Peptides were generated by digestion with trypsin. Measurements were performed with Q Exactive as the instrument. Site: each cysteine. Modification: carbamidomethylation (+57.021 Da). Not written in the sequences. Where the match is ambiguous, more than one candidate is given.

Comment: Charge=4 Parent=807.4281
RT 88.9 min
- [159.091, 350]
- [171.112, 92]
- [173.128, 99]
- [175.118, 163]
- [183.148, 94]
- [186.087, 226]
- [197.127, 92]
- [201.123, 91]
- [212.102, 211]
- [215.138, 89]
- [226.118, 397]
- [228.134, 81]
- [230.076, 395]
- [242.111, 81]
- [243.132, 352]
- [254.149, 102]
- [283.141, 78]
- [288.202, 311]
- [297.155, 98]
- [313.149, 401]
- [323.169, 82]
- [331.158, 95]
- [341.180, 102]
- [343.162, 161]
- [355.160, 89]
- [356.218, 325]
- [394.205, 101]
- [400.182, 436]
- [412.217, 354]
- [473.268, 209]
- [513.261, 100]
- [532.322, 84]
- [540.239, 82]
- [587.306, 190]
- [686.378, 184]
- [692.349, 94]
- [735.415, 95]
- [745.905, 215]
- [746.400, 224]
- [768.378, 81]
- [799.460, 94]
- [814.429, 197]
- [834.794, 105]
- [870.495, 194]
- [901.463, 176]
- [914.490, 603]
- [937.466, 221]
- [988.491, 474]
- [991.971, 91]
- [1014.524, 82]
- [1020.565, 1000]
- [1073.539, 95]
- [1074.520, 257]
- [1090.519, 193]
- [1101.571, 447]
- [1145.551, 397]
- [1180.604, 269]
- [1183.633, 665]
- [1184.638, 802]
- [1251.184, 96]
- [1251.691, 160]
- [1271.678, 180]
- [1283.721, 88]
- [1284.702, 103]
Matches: {"ANPQANEPGGIIDKEASIHVSNIALVNPATGK at M+1": 0.85}
Elemental formula: C139H229N41O47; Monoisotopic mass: 3224.6790 Da; Explained intensity: 20%; Bonds covered: 10 of 31; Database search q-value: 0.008; Residues whose order the peaks leave open: A1-N2, Q4-E7, P8-H19, S21-I23, P28-K32
What each peak is:
y12 1184.638
b12-NH3 1145.551
b2 186.087
y5 473.268
y9 870.495
y6 587.306
y7 686.378
y25^2 isotope 1251.691
y25^2 1251.184
y8 799.460
y13 1283.721
y5-H2O^2 228.134
b3 283.141